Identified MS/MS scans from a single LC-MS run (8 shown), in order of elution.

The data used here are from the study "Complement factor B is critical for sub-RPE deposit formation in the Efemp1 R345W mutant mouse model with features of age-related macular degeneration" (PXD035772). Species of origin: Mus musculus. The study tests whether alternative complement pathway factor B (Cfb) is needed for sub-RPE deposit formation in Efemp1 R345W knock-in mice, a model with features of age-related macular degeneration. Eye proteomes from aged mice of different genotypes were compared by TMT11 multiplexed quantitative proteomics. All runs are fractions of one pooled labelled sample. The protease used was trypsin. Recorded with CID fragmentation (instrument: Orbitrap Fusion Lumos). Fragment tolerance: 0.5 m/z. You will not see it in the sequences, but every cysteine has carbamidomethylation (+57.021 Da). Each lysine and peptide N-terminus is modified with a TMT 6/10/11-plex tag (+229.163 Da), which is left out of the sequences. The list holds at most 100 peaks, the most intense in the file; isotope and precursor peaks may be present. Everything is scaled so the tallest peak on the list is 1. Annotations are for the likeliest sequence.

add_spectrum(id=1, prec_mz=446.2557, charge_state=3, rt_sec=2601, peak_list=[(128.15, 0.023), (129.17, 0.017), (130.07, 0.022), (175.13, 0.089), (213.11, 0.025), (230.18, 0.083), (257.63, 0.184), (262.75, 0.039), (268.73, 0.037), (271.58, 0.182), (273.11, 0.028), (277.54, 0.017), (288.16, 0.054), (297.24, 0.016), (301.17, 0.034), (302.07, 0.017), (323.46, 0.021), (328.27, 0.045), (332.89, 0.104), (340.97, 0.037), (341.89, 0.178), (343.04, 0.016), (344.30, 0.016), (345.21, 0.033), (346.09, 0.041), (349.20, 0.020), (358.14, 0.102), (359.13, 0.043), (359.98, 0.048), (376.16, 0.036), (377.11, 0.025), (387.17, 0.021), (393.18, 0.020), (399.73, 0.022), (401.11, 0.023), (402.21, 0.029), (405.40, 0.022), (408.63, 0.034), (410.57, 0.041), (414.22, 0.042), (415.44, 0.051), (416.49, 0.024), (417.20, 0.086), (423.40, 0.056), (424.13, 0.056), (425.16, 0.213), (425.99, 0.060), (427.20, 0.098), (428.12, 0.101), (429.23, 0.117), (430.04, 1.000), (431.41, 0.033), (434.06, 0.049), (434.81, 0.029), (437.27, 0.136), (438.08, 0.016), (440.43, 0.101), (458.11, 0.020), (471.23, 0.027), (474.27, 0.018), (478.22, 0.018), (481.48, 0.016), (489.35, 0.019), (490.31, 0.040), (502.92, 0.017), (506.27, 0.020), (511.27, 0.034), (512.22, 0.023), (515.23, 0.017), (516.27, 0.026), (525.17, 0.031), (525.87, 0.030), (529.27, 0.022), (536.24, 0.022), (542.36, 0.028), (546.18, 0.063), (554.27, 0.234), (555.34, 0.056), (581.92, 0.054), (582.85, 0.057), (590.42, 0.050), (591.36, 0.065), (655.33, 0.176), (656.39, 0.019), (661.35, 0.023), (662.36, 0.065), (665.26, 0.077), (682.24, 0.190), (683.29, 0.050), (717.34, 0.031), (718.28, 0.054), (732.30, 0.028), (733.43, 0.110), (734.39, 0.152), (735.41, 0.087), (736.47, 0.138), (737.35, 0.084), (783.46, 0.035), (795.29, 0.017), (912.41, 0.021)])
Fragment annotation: 175.13: y_1 | 271.58: b_3^2 | 288.16: y_2 | 341.89: y_5^2 | 358.14: b_1 | 417.20: a_2 | 425.16: y_3 | 425.99: y_3+i | 427.20: b_2-H2O | 428.12: b_2-NH3 | 440.43: precursor-H2O^3 | 554.27: y_4 | 555.34: y_4+i | 655.33: b_4 | 656.39: b_4+i | 682.24: y_5 | 683.29: y_5+i | 783.46: b_5 | 912.41: b_6
Ranked matches: {"QSPLQEHLR": "firm, 99%"}
Theoretical neutral mass: 1335.7462 Da | Precursor mass error: -0.7 ppm | Backbone bonds with an ion: 7 of 8 | Organism: Mus musculus

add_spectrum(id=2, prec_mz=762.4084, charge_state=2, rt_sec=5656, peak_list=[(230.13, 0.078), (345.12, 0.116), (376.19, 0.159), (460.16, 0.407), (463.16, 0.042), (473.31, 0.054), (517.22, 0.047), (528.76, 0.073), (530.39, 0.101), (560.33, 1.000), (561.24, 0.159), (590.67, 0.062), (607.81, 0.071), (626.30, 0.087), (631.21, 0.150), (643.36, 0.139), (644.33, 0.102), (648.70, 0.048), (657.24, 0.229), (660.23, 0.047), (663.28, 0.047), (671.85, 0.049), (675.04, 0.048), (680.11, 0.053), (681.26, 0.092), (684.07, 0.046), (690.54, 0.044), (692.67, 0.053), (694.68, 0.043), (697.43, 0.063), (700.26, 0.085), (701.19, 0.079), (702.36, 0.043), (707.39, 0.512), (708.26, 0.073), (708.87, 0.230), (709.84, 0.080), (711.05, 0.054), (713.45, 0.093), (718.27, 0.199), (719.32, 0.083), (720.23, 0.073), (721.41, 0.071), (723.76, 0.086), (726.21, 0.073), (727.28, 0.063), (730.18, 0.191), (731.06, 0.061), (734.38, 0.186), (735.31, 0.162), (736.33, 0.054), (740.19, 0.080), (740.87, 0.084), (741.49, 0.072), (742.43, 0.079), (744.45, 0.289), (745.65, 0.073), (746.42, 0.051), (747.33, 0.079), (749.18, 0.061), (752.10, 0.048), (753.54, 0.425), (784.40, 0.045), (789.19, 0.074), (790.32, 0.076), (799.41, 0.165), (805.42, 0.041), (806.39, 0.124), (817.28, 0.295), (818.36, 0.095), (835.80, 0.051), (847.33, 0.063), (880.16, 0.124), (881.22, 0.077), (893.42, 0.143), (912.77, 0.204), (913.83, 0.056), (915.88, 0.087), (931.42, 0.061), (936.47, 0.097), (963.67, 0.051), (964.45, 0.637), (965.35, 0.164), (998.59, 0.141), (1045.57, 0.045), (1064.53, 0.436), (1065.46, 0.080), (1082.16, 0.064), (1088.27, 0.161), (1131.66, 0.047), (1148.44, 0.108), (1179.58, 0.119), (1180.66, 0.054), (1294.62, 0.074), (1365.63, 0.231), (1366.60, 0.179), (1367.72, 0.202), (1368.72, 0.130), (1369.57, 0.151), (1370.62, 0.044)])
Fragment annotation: 345.12: b_1 | 376.19: y_1 | 460.16: b_2 | 463.16: y_2 | 517.22: b_3 | 560.33: y_3 | 561.24: y_3+i | 631.21: b_4 | 700.26: b_5-H2O | 707.39: y_4 | 708.26: y_4+i | 718.27: b_5 | 719.32: b_5+i | 753.54: precursor-H2O^2 | 799.41: b_6-H2O | 806.39: y_5 | 817.28: b_6 | 818.36: b_6+i | 893.42: y_6 | 964.45: b_7 | 965.35: b_7+i | 1064.53: y_8 | 1065.46: y_8+i | 1148.44: b_9 | 1179.58: y_9 | 1180.66: y_9+i
Ranked matches: {"DDGNSVFPSK": "firm, 99%"}
Theoretical neutral mass: 1522.8033 Da | Precursor mass error: -0.7 ppm | Backbone bonds with an ion: 9 of 9 | Organism: Mus musculus

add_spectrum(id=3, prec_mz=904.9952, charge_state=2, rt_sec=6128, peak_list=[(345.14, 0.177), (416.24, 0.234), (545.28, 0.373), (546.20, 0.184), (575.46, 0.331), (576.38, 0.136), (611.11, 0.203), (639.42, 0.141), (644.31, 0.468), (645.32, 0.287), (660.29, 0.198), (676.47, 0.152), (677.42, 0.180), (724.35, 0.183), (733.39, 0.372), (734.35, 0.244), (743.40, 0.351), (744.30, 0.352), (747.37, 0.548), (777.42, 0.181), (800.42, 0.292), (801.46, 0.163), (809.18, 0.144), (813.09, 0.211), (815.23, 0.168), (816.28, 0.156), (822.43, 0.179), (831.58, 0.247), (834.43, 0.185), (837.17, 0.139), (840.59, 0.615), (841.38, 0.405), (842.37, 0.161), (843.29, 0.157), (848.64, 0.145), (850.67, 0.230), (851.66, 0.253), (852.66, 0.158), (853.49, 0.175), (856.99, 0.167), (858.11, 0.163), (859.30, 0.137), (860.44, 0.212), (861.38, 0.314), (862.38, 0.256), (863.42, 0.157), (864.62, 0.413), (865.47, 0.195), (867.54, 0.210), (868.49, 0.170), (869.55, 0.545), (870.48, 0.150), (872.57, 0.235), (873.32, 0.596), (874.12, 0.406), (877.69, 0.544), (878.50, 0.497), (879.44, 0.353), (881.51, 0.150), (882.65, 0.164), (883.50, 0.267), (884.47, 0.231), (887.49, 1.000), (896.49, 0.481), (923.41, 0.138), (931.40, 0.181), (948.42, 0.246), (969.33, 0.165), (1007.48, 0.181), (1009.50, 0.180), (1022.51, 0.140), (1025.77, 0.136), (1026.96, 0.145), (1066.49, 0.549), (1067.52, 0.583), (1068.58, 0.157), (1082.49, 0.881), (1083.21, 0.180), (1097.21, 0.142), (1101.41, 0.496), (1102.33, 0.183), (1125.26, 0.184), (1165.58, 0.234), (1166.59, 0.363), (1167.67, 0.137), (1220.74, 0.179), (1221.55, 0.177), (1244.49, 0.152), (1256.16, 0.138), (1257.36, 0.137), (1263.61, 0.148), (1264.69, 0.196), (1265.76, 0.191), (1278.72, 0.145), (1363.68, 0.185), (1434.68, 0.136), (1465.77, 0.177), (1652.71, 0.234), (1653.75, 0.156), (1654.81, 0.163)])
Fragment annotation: 345.14: b_1 | 416.24: b_2 | 545.28: b_3 | 575.46: y_4 | 576.38: y_4+i | 644.31: b_4 | 676.47: y_5 | 733.39: y_13^2 | 743.40: b_5 | 777.42: y_6 | 800.42: b_6 | 801.46: b_6+i | 878.50: y_7 | 879.44: y_7+i | 931.40: b_7 | 1009.50: y_8 | 1066.49: y_9 | 1165.58: y_10 | 1263.61: a_11 | 1264.69: y_11 | 1265.76: y_11+i
Ranked matches: {"DAEVVGMTTTGAAK": "firm, 99%"}
Theoretical neutral mass: 1807.9755 Da | Precursor mass error: +0.2 ppm | Backbone bonds with an ion: 10 of 13 | Organism: Mus musculus

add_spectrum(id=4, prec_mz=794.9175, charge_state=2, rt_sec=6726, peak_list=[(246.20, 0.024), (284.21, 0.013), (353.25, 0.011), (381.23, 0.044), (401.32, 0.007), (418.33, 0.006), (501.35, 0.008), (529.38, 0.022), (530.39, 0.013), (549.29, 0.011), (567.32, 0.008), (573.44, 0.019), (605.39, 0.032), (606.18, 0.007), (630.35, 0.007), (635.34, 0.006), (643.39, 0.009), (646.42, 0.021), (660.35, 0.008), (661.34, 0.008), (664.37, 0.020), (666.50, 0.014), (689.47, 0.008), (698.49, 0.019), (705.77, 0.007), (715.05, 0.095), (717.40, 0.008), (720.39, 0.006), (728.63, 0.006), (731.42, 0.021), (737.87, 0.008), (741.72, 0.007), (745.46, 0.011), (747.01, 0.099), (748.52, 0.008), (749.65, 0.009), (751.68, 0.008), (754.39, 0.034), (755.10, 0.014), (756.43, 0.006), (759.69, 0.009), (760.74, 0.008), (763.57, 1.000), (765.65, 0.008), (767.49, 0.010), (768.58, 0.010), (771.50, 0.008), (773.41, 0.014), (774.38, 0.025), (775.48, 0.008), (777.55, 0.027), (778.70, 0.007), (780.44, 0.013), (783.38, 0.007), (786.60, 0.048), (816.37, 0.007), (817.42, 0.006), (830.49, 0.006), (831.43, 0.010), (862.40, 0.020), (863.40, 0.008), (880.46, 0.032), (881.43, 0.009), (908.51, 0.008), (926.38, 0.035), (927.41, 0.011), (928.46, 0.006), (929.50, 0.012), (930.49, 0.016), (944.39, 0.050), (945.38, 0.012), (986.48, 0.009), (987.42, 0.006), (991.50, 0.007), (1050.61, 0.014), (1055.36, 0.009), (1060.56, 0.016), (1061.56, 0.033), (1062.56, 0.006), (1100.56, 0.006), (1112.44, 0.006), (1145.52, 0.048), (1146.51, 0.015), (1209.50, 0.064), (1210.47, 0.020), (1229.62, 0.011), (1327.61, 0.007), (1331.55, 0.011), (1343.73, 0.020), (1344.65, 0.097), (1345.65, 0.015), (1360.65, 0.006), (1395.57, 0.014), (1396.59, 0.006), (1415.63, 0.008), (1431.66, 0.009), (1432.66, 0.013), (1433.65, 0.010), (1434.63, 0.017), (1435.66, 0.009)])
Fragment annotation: 246.20: y_2 | 529.38: b_3
Ranked matches: {"GNQPFGVGLEDAR": "good, 90%"}
Theoretical neutral mass: 1587.8208 Da | Precursor mass error: -0.2 ppm | Backbone bonds with an ion: 2 of 12 | Organism: Mus musculus

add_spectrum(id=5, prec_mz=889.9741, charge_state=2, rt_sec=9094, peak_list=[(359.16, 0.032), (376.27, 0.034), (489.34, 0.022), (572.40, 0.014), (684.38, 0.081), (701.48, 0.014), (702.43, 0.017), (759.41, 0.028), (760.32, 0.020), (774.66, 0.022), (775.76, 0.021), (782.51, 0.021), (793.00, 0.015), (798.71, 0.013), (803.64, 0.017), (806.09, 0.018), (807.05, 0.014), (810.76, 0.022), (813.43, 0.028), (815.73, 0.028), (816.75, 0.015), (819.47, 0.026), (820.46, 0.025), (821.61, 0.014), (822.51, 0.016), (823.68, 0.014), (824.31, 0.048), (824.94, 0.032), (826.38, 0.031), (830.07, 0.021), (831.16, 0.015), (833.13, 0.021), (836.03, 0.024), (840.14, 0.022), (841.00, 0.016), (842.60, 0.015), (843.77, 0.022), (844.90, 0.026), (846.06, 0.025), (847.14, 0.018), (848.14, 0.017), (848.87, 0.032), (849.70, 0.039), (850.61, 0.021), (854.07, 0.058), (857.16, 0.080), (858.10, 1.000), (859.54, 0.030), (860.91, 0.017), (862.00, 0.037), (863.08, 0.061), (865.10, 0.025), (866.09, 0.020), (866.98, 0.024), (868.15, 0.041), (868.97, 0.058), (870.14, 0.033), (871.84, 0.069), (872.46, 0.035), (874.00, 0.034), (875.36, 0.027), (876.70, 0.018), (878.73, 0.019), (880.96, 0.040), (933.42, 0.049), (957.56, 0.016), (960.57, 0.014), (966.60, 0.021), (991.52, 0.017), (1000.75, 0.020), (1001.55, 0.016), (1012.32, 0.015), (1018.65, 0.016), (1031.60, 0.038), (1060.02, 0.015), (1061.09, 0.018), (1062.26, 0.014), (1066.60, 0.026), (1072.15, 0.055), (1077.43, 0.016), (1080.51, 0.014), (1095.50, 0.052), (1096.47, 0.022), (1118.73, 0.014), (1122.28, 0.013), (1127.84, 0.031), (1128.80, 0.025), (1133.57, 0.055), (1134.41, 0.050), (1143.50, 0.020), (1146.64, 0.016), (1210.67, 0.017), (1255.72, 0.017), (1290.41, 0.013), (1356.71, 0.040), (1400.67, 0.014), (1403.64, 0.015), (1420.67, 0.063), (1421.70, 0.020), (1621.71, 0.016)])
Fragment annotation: 376.27: y_1 | 489.34: y_2 | 684.38: b_4 | 813.43: b_5 | 872.46: a_6 | 880.96: precursor-H2O^2 | 966.60: y_6 | 1095.50: y_7 | 1096.47: y_7+i | 1420.67: y_10 | 1421.70: y_10+i
Ranked matches: {"EPLDESGWM(ox)IK": "good, 90%"}
Theoretical neutral mass: 1777.9326 Da | Precursor mass error: +0.6 ppm | Backbone bonds with an ion: 5 of 10 | Organism: Mus musculus

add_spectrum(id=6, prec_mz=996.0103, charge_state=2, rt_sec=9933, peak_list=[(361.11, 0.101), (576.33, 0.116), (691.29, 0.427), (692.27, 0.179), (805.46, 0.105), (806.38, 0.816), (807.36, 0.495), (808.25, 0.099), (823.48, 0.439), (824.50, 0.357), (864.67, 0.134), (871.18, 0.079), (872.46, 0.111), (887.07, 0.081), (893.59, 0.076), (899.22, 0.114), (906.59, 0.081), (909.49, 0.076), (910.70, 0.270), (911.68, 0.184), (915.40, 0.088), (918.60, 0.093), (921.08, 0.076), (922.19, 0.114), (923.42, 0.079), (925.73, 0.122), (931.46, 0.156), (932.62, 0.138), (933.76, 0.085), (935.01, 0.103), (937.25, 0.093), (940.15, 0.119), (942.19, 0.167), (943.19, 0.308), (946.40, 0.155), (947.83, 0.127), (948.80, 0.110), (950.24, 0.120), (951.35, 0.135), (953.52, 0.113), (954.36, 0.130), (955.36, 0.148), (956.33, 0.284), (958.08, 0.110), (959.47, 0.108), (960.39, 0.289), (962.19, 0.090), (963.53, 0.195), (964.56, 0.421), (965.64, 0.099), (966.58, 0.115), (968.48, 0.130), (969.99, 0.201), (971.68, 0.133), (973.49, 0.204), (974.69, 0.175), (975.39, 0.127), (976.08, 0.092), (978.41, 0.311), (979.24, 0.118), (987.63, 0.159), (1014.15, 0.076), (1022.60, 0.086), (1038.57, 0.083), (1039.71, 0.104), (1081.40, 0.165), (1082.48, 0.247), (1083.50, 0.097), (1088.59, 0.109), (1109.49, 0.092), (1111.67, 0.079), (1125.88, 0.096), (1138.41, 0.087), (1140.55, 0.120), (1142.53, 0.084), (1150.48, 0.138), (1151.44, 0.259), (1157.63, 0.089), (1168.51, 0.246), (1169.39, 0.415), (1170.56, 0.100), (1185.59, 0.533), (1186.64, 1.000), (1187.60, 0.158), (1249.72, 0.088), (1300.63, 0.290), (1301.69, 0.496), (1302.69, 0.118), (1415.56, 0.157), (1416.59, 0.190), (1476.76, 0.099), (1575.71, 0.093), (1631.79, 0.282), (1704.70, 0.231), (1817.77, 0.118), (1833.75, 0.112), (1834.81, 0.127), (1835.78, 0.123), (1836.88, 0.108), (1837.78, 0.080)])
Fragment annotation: 361.11: b_1 | 576.33: b_3 | 691.29: b_4 | 692.27: b_4+i | 805.46: y_7-H2O | 806.38: b_5 | 807.36: b_5+i | 823.48: y_7 | 893.59: y_8-NH3 | 953.52: b_6 | 1038.57: y_9 | 1081.40: b_7 | 1150.48: b_8-H2O | 1151.44: b_8-NH3 | 1168.51: b_8 | 1185.59: y_10 | 1300.63: y_11 | 1415.56: y_12
Ranked matches: {"MSQDDFQSPPIVELR": "firm, 99%"}
Theoretical neutral mass: 1990.0033 Da | Precursor mass error: +1.4 ppm | Backbone bonds with an ion: 7 of 14 | Organism: Mus musculus

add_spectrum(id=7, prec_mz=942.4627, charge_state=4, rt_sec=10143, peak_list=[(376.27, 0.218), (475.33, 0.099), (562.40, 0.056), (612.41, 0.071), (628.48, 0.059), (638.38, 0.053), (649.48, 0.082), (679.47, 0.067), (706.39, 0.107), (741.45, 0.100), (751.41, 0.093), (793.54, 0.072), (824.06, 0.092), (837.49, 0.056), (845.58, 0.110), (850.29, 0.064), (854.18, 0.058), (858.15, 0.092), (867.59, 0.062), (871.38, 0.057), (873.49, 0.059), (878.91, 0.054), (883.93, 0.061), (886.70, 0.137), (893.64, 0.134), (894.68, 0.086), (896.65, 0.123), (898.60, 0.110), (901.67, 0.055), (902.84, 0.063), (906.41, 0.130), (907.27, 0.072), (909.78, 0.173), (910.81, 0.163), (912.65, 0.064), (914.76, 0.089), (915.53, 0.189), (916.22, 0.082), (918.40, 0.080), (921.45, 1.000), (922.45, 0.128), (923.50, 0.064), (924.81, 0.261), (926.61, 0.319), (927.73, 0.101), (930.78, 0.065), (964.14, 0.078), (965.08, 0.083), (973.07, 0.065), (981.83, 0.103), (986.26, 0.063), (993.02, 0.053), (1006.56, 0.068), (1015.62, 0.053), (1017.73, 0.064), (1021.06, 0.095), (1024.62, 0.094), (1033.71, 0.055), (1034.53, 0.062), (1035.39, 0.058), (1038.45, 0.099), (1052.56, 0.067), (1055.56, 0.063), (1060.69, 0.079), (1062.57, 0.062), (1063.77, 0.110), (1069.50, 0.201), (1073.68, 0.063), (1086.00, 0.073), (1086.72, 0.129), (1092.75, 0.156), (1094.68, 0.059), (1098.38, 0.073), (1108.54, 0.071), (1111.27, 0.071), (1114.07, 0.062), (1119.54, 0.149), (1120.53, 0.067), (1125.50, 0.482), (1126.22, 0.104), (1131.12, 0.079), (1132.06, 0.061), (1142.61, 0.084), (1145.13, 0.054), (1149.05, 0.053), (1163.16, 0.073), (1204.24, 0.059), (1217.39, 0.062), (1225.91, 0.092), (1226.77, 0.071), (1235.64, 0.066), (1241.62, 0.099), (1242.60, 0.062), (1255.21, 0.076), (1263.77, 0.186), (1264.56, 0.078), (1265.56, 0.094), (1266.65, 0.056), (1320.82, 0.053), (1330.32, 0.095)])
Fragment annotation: 376.27: y_1 | 475.33: y_2 | 562.40: y_3 | 649.48: y_4 | 706.39: y_5 | 741.45: b_7 | 793.54: y_6 | 981.83: y_20^2 | 1055.56: b_11 | 1108.54: y_11 | 1125.50: y_23-H2O^2 | 1142.61: b_12 | 1163.16: y_24^2 | 1241.62: b_13 | 1242.60: b_13+i | 1263.77: y_27^2 | 1330.32: b_29^2
Ranked matches: {"GGGGLGLGSGLSVGGSGFSAGSSQGGM(ox)SFGSGGGSGSSVK": "firm, 99%"}
Theoretical neutral mass: 3765.8270 Da | Precursor mass error: -1.4 ppm | Backbone bonds with an ion: 13 of 39 | Organism: Mus musculus

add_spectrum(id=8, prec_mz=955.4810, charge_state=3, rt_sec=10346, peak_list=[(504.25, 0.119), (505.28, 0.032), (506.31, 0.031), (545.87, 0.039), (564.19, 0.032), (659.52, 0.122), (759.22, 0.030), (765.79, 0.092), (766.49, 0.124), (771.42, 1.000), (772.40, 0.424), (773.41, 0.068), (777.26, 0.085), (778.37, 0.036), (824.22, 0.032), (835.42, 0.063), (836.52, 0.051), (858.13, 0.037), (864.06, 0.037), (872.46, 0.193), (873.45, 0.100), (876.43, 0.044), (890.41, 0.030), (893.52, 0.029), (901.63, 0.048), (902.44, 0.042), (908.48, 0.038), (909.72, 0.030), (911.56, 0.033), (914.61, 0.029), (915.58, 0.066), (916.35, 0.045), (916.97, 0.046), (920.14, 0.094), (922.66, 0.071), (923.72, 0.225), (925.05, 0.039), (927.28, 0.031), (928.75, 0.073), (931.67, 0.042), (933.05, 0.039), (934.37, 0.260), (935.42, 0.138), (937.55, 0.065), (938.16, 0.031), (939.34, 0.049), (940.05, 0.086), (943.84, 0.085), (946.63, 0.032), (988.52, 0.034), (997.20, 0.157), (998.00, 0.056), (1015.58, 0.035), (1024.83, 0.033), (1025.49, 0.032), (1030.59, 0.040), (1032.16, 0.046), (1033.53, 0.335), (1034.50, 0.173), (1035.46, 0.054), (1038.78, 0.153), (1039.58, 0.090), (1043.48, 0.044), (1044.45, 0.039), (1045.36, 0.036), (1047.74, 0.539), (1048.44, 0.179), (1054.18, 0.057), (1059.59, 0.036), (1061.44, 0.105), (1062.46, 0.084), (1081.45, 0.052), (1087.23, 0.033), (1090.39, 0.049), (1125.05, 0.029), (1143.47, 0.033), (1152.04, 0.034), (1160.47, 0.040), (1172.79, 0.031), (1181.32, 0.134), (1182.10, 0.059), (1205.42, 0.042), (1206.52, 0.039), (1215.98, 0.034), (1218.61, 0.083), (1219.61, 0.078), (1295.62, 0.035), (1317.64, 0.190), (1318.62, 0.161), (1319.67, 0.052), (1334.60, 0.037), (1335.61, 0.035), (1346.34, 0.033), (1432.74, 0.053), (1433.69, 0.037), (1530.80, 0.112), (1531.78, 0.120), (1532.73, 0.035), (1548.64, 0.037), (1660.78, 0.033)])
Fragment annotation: 504.25: y_4 | 505.28: y_4+i | 659.52: b_10^2 or y_12-NH3^2 | 765.79: b_12^2 or y_14-NH3^2 | 771.42: y_7 | 772.40: y_7+i | 835.42: b_5 | 872.46: y_8 | 873.45: y_8+i | 934.37: b_6 | 935.42: b_6+i | 997.20: b_16^2 | 1033.53: b_7 | 1034.50: b_7+i | 1038.78: b_17-H2O^2 | 1047.74: b_17^2 | 1181.32: b_20^2 | 1218.61: b_9 | 1219.61: b_9+i | 1317.64: b_10 | 1318.62: b_10+i | 1334.60: y_12 | 1335.61: y_12+i | 1530.80: b_12 | 1531.78: b_12+i
Ranked matches: {"EFSNQVVGQVNVEM(ox)DATPGIDLTR": "firm, 99%"}
Theoretical neutral mass: 2863.4225 Da | Precursor mass error: -0.5 ppm | Backbone bonds with an ion: 9 of 23 | Organism: Mus musculus